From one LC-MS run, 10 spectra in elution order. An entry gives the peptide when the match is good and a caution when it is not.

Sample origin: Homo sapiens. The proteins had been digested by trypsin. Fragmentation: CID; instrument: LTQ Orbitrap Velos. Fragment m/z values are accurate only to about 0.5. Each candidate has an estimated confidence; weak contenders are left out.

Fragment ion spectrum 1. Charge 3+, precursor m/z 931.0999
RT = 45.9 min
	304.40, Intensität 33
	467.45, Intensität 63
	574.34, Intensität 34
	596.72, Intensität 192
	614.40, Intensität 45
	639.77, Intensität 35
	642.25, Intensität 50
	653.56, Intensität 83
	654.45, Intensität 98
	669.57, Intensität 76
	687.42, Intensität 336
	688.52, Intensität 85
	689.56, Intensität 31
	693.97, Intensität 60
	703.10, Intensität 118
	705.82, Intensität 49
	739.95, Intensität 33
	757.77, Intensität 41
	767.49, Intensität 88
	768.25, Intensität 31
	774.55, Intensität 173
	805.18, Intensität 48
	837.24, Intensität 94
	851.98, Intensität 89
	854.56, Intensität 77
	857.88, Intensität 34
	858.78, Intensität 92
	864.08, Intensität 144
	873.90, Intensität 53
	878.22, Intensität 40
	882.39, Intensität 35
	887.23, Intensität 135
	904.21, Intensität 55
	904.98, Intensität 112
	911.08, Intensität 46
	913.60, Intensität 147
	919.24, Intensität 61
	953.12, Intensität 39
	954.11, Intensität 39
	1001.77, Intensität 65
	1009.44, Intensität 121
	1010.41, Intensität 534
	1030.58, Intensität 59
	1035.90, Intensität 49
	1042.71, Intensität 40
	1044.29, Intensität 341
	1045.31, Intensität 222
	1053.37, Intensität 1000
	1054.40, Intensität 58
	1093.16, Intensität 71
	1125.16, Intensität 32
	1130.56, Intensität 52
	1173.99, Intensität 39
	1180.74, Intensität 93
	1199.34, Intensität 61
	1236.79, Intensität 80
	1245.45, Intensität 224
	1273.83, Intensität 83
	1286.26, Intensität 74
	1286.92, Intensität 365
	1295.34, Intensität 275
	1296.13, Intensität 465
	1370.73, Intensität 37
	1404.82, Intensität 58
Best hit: VDLHTSGEHSELVQEENLSPGTQTPS [90%]
Share of listed intensity explained: 43% | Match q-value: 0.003
Fragment ions: 1053.37 = b19^2+; 1044.29 = b19-H2O^2+; 687.42 = y7; 1295.34 = b24^2+; 596.72 = b11^2+; 774.55 = y8; 864.08 = b24^3+; 887.23 = b16-H2O^2+ or y9; 1009.44 = b18^2+; 703.10 = b13^2+; 1180.74 = b22^2+; 688.52 = y7 13C; 653.56 = b12^2+ or b6; 1404.82 = b13; 1130.56 = y11; 953.12 = b17^2+; 304.40 = y3

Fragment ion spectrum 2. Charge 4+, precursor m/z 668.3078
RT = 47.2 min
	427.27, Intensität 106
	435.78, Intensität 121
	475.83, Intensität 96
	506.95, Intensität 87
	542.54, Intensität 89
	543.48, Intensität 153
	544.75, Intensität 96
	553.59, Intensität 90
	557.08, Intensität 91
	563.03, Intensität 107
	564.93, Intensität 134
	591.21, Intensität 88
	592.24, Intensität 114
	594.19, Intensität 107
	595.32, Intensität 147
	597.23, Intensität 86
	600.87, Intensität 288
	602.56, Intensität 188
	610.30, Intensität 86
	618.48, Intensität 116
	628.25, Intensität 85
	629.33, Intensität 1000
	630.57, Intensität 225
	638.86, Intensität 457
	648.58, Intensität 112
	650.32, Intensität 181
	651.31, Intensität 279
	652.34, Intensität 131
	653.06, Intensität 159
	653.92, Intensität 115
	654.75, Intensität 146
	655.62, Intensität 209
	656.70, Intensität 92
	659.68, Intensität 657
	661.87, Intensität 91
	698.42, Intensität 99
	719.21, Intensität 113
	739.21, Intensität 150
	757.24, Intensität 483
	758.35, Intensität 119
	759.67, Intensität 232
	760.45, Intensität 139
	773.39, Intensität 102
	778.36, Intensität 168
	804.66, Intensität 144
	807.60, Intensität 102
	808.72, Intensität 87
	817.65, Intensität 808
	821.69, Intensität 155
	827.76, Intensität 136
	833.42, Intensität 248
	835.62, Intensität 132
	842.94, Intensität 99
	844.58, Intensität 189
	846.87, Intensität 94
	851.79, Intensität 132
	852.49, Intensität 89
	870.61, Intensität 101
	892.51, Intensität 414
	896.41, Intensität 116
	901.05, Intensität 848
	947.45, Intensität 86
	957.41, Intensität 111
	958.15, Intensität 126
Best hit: KENNS[Phospho]PEHLKDEVSIIQSM[Oxidation]GYR [85%]
Share of listed intensity explained: 29%
Fragment ions: 629.33 = y5; 901.05 = b15^2+; 757.24 = y6; 638.86 = b16^3+; 844.58 = b14^2+; 653.06 = b5; 758.35 = y6 13C; 896.41 = y15^2+; 957.41 = b16^2+

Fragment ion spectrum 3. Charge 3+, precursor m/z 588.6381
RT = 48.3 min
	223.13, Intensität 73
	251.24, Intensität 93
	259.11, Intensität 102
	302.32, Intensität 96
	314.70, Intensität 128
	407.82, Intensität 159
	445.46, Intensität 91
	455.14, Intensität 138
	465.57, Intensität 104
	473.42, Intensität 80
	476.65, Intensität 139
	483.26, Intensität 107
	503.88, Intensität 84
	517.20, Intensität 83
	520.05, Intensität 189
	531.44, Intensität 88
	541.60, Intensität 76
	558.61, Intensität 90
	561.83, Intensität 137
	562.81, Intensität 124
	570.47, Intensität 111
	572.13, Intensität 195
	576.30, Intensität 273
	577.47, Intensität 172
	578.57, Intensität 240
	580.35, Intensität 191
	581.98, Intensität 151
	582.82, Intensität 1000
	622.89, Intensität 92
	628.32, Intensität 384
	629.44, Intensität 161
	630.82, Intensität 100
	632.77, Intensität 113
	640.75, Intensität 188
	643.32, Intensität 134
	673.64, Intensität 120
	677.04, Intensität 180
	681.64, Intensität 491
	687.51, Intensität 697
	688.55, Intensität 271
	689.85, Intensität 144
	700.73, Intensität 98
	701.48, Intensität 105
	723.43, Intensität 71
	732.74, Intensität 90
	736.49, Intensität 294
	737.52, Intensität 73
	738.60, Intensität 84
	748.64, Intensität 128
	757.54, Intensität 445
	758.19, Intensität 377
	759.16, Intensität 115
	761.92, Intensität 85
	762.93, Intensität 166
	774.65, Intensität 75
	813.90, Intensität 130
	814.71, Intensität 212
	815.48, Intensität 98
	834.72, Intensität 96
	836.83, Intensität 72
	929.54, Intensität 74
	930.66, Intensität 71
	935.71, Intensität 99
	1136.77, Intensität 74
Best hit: HLLN[Deamidated]GSLVDGEPPMKR [95%]
Share of listed intensity explained: 31% | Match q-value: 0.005
Fragment ions: 582.82 = parent-H2O^3+; 757.54 = y6; 628.32 = y5; 736.49 = b7; 629.44 = y5 13C; 407.82 = y7^2+; 643.32 = y12^2+; 813.90 = y15^2+; 465.57 = y8^2+; 251.24 = b2; 531.44 = y4; 1136.77 = b11; 929.54 = y8; 737.52 = b7 13C; 223.13 = a2

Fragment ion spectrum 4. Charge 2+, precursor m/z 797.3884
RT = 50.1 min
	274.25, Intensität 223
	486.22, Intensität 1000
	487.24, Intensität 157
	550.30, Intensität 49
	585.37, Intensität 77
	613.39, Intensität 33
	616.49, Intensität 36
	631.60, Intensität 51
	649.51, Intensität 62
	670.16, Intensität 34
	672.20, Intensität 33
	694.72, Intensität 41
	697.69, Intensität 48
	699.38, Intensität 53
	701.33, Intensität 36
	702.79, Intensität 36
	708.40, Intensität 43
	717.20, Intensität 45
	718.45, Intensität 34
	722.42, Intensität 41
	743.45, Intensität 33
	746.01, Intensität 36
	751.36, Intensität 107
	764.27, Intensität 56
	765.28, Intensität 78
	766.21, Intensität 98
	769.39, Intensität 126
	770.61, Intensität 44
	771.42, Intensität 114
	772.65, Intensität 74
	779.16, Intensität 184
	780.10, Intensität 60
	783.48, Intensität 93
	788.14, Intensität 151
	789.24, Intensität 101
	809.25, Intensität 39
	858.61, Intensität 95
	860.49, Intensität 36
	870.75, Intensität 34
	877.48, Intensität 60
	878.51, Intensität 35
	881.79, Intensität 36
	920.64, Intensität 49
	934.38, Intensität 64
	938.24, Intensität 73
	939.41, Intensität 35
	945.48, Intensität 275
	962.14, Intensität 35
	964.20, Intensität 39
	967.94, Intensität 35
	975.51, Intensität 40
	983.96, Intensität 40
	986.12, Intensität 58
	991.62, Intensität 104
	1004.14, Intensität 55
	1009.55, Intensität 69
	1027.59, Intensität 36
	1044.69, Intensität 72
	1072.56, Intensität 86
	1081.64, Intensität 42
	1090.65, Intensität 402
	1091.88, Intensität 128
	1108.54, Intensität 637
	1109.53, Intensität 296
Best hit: TFTAEVSSDAVPDVR [99%]
Share of listed intensity explained: 58% | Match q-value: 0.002
Fragment ions: 486.22 = y4; 1108.54 = b11; 1090.65 = b11-H2O; 1109.53 = b11 13C; 945.48 = y9; 274.25 = y2; 487.24 = y4 13C; 771.42 = y7; 991.62 = b10-H2O; 858.61 = y8; 585.37 = y5; 1044.69 = y10; 1009.55 = b10; 649.51 = b6; 550.30 = b5; 708.40 = a7; 1027.59 = y10-NH3; 718.45 = b7-H2O

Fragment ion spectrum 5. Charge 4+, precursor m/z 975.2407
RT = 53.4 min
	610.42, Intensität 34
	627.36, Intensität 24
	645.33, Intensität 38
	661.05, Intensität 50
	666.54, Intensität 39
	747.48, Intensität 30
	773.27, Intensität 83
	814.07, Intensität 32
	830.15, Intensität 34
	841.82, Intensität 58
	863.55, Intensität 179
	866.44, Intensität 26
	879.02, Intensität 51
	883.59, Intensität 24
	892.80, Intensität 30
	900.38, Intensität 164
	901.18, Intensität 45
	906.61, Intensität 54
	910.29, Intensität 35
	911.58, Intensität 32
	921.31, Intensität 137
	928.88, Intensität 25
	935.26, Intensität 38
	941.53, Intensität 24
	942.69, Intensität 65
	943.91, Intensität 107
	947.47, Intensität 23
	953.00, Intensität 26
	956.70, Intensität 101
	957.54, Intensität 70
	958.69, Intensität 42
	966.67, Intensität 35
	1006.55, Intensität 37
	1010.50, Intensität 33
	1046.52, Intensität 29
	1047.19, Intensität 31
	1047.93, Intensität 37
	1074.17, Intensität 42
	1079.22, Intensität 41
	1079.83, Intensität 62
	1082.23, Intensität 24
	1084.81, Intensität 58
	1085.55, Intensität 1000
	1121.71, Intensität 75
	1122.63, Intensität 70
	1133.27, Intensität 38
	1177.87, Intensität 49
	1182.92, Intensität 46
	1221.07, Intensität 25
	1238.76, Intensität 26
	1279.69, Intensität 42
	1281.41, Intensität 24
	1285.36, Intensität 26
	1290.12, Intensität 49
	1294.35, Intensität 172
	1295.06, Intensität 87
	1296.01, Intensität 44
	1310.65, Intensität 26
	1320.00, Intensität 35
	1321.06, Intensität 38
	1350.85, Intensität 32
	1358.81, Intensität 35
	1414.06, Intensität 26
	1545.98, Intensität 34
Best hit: GQDSEQPQAQLQPEAQLHAPAQPQPQ[Deamidated]LQLQLQSHK [15%] or GQDSEQPQAQLQPEAQLHAPAQPQPQLQ[Deamidated]LQLQSHK [15%] or GQDSEQPQAQLQPEAQLHAPAQPQPQLQLQLQ[Deamidated]SHK [15%] or GQDSEQPQAQLQPEAQLHAPAQPQPQLQLQ[Deamidated]LQSHK [15%]
The doubt is over which residue is modified.
Fragment ions (top candidate): 1085.55 = y29^3+; 863.55 = y23^3+; 1294.35 = y23^2+; 900.38 = y24-H2O^3+; 921.31 = y16^2+; 943.91 = y25^3+; 956.70 = y17^2+; 773.27 = y13^2+; 645.33 = b6; 1358.81 = y24^2+; 1545.98 = y13; 1310.65 = b12; 941.53 = b9; 1082.23 = y19^2+

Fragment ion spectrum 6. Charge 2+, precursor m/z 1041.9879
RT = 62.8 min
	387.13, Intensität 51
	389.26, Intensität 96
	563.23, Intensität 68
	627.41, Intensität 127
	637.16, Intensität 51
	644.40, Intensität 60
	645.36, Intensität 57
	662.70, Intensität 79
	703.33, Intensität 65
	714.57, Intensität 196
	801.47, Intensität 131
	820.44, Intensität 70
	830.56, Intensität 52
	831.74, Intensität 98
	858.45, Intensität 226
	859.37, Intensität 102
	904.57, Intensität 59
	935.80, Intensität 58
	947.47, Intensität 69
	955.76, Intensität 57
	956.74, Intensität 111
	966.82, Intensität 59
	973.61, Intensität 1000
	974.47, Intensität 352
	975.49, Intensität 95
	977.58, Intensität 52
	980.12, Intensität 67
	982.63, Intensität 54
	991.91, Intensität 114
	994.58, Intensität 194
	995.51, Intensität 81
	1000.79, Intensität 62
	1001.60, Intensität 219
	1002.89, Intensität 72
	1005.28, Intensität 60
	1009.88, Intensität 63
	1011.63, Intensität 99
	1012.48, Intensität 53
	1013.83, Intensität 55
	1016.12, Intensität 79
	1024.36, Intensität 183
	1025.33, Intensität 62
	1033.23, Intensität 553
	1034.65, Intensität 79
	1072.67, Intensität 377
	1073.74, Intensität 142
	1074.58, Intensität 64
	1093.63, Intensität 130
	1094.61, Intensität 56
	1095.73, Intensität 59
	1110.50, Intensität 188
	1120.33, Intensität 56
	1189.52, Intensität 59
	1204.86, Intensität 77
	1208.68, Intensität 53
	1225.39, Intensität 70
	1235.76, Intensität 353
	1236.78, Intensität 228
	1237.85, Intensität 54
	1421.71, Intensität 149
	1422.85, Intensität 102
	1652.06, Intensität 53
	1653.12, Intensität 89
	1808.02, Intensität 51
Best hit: QM[Oxidation]GVTEWYVN[Deamidated]GSPIDTLR [99%]
Share of listed intensity explained: 65% | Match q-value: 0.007
Fragment ions: 973.61 = y9; 1033.23 = parent-H2O^2+; 1072.67 = y10; 1235.76 = y11; 974.47 = y9 13C; 1236.78 = y11 13C; 858.45 = y8; 714.57 = y6; 994.58 = b8-NH3; 1110.50 = b9; 1421.71 = y12; 1073.74 = y10 13C; 801.47 = y7; 1093.63 = b9-NH3; 859.37 = y8 13C; 1422.85 = y12 13C; 1011.63 = b8; 389.26 = y3; 995.51 = b8-NH3 13C; 820.44 = a7; 1225.39 = b10; 644.40 = b6-H2O; 904.57 = y16^2+; 1094.61 = b9-NH3 13C; 1012.48 = b8 13C; 1208.68 = b10-NH3; 830.56 = b7-H2O; 1808.02 = y16

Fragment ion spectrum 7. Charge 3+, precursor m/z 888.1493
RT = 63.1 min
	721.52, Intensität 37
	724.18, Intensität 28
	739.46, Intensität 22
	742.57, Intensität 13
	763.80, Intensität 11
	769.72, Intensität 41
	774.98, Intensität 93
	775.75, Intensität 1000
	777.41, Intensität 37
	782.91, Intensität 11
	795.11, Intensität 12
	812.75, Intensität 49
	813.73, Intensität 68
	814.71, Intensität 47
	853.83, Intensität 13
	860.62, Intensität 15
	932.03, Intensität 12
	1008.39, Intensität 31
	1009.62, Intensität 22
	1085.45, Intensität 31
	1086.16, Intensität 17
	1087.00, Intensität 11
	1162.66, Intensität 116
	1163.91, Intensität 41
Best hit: unknown

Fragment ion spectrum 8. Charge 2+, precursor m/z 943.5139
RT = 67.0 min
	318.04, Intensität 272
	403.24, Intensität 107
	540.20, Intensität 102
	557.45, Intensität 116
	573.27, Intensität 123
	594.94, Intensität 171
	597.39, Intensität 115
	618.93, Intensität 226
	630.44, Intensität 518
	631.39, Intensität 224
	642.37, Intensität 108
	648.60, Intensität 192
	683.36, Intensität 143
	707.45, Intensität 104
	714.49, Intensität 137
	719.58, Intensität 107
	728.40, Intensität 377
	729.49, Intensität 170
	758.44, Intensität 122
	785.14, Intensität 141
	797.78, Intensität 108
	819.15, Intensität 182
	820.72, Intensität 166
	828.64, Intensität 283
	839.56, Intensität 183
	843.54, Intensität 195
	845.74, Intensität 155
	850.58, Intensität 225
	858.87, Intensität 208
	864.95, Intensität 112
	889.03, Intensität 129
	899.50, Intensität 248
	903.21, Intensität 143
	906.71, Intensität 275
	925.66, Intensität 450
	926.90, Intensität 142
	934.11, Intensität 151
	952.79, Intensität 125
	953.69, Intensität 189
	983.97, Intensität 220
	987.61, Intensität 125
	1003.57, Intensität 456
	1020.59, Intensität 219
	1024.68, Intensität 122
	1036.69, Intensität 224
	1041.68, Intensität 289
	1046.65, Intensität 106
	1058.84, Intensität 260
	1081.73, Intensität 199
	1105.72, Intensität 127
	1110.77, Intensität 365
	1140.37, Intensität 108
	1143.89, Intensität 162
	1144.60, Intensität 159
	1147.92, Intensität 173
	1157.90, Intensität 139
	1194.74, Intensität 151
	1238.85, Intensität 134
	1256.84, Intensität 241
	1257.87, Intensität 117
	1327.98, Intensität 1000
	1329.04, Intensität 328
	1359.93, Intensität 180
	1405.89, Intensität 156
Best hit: GFIIQPDSSIVVKPISGE [55%]
Fragment ions: 1327.98 = y13; 630.44 = y6; 728.40 = y14^2+; 1329.04 = y13 13C; 1041.68 = b10-NH3; 828.64 = y8; 1058.84 = b10; 1256.84 = b12; 631.39 = y6 13C; 785.14 = y15^2+; 1157.90 = b11; 1238.85 = b12-H2O; 1257.87 = b12 13C

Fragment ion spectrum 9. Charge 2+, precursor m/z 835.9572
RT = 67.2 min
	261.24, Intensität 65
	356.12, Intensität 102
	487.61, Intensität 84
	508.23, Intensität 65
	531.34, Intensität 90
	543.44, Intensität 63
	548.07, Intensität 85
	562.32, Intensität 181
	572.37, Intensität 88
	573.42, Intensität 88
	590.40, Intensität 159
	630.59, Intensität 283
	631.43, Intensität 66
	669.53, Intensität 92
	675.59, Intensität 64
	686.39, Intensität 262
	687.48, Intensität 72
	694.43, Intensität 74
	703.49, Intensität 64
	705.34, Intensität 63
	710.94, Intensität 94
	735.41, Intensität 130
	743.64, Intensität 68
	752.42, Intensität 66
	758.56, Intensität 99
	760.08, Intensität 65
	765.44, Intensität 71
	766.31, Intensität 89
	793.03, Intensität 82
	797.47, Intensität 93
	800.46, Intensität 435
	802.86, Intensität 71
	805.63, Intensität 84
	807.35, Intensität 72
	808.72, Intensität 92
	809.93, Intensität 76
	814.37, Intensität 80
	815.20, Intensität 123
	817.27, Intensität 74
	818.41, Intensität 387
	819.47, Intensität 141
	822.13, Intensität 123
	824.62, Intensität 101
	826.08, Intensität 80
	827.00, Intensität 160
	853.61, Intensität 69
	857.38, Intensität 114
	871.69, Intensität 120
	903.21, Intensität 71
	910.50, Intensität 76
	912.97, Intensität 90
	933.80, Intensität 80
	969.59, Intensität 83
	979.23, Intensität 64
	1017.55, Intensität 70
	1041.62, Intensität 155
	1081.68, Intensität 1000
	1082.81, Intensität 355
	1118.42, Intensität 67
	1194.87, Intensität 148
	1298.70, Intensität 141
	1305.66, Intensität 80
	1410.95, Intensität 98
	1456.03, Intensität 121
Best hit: M[Oxidation]LSELPALGISGIRPT [99%]
Share of listed intensity explained: 49% | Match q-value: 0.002
Fragment ions: 1081.68 = y11; 800.46 = y8; 1082.81 = y11 13C; 630.59 = y6; 562.32 = a5; 827.00 = parent-H2O^2+; 590.40 = b5; 1041.62 = b10; 1194.87 = y12; 1298.70 = b13; 871.69 = b8; 758.56 = b7; 1410.95 = y14; 669.53 = b6-H2O; 572.37 = b5-H2O; 910.50 = b9-H2O; 853.61 = b8-H2O; 743.64 = y7; 631.43 = y6 13C; 261.24 = b2; 543.44 = y5

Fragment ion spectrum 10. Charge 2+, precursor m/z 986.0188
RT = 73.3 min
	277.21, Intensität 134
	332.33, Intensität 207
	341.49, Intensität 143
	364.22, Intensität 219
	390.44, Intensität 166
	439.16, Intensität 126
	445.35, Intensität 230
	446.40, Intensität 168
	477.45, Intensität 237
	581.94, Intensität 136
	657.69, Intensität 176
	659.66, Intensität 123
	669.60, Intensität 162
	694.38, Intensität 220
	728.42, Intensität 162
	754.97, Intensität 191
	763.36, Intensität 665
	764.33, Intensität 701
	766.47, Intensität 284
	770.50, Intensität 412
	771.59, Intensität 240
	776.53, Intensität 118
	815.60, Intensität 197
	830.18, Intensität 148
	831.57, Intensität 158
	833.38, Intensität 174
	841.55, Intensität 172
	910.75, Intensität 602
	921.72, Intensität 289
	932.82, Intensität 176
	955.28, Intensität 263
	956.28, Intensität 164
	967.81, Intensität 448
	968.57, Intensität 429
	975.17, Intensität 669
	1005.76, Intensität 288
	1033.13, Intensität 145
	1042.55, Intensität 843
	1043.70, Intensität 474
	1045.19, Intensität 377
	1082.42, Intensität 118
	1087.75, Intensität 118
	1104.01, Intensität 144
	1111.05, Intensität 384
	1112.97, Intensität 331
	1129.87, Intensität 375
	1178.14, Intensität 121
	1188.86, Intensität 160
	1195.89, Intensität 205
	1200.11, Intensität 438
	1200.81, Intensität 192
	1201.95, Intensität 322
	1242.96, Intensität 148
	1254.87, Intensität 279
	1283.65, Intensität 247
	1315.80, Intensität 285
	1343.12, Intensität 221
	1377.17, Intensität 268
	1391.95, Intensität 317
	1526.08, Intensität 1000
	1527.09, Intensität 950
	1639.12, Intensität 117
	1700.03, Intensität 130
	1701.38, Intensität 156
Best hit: AFLIPLDASPGIM[Oxidation]LQDPR selected as M+1 [95%]
Share of listed intensity explained: 35% | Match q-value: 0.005
Fragment ions: 1526.08 = y14; 1527.09 = y14 13C; 1042.55 = y9; 763.36 = y14^2+; 1043.70 = y9 13C; 770.50 = b7; 1129.87 = y10; 1315.80 = y12; 771.59 = b7 13C; 445.35 = b4; 332.33 = b3; 1195.89 = b12; 1200.81 = y11; 841.55 = b8; 1639.12 = y15